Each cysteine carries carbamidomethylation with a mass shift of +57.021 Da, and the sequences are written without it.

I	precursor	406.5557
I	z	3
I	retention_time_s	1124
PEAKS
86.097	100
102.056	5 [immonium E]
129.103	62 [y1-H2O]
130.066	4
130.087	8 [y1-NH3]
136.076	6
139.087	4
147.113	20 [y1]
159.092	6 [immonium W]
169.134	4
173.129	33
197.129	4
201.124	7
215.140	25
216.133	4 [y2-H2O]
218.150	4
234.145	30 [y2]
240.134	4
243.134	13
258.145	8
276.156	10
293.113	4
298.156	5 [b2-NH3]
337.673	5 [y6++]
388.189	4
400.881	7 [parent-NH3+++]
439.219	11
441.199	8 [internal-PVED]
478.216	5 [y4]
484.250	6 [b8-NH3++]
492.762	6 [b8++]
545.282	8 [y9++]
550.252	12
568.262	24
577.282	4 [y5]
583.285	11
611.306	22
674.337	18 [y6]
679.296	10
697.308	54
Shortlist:
#1 KWTKPVEDSK - 0.99
Mods: none | Molecular formula: C55H88N14O17 | Error: +0.1 ppm | Protein: NADH dehydrogenase (Ubiquinone) flavoprotein 3 (Ndufv3, Q91WP8) | Protein's organism: Mus musculus | Neutral mass: 1216.645 Da | Stretches of unproven order: W2-K4, E7-D8

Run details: The sample originates from Mus musculus. The sample was digested using trypsin. The spectra come from Q Exactive, and fragmentation was by HCD.